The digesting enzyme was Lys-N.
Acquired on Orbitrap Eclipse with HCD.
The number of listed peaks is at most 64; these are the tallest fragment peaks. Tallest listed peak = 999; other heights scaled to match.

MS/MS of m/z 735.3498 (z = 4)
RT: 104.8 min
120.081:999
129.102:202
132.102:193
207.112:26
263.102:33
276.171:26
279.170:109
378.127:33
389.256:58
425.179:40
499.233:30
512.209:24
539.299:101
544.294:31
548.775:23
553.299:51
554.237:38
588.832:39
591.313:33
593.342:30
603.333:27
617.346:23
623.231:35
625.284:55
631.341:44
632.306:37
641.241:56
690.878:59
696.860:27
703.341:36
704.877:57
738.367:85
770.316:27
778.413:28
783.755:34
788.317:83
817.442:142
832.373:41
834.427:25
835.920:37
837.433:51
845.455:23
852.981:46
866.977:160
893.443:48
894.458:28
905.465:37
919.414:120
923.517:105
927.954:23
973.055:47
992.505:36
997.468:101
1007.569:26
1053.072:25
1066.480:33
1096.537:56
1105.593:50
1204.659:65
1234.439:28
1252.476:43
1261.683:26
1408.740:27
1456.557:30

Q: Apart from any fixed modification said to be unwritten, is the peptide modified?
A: No reportable modification.

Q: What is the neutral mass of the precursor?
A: 2937.370 Da. Working: subtract the proton mass 1.00728 from the m/z, then multiply by 4.

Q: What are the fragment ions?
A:
| m/z | ion |
|---|---|
| 132.102 | y1 |
| 279.170 | y2 |
| 632.306 | y5 |
| 703.341 | y6 |
| 832.373 | y7 |
| 919.414 | y8 |
| 1066.480 | y9 |
| 276.171 | b2 |
| 389.256 | b3 |
| 591.313 | b5 |
| 834.427 | b7 |
| 905.465 | b8 |
| 992.505 | b9 |
| 1105.593 | b10 |
| 553.299 | b10²⁺ |
| 1204.659 | b11 |
| 1261.683 | b12 |
| 631.341 | b12²⁺ |
| 1408.740 | b13 |
| 704.877 | b13²⁺ |
| 778.413 | b14²⁺ |
| 835.920 | b15²⁺ |
| 893.443 | b16²⁺ |
| 544.294 | b10-H2O²⁺ |
| 927.954 | b17-H2O²⁺ |
| 263.102 | int. FD |
| 378.127 | int. FDD |
| 425.179 | int. SEAH |
| 120.081 | imm F |

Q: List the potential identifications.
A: {"KFISDKDASIVGFFDDSFSEAHSEFL": 0.99}

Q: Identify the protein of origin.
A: Protein disulfide-isomerase A3 (PDIA3, P30101), residues 147 to 172.

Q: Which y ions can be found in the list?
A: y1, y2, y5, y6, y7, y8 and y9.

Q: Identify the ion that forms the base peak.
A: The annotation at m/z 120.081 is imm F, which stands for the immonium ion of phenylalanine.

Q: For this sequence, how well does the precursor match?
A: The calculated m/z comes out at 735.3500, for an error of -0.3 ppm.